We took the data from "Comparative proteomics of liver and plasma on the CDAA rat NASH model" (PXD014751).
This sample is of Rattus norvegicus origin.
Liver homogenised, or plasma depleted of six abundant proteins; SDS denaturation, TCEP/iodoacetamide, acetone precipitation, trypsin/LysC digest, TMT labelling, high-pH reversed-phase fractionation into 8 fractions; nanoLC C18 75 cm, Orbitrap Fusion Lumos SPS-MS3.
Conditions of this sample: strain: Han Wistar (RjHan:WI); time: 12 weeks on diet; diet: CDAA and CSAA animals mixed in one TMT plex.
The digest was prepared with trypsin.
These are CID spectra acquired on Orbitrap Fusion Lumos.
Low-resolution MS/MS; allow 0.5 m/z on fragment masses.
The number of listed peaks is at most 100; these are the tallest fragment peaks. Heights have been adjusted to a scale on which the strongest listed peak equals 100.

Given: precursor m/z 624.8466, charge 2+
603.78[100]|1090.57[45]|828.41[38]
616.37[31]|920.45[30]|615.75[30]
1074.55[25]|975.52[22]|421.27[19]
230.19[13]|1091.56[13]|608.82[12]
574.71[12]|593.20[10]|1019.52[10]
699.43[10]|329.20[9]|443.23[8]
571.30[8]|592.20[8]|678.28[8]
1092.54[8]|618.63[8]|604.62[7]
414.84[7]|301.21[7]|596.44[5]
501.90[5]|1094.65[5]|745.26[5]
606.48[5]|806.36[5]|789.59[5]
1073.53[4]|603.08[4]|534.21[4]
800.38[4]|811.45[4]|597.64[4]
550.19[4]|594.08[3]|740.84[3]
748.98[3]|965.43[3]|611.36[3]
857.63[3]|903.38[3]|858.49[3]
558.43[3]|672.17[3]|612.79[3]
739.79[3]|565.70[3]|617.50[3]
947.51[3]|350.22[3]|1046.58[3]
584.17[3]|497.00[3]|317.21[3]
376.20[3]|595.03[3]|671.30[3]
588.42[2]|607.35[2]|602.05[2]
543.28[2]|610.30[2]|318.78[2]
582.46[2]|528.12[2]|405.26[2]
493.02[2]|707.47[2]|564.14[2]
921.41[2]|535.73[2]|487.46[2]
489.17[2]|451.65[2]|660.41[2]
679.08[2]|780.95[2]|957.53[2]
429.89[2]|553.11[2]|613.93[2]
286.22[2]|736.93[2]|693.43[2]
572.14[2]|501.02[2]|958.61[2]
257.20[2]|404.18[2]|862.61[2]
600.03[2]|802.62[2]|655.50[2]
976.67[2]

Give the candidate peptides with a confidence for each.
(+229.16)-VNQQEFVR (prob. 99%)

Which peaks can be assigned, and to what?
b5 (828.41), y7 (920.45), precursor-H2O(2+) (615.75), b7 (1074.55), b6 (975.52), y3 (421.27), b4 (699.43), b1 (329.20), b2 (443.23), b3 (571.30), y5 (678.28), a1 (301.21), y6 (806.36), a5 (800.38), b5-NH3 (811.45), y4 (550.19), y7-NH3 (903.38), a6 (947.51), a7 (1046.58), a3 (543.28), y7+i (921.41), y5-H2O (660.41), y5+i (679.08), b3+i (572.14), b6+i (976.67)

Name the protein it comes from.
Small ribosomal subunit protein eS19 (Rps19, P17074), residues 9 to 16; number of other genes with the same peptide: 3.

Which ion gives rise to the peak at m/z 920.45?
Ion y7 is the peak at m/z 920.45: the last 7 residues (NQQEFVR), charge 1+.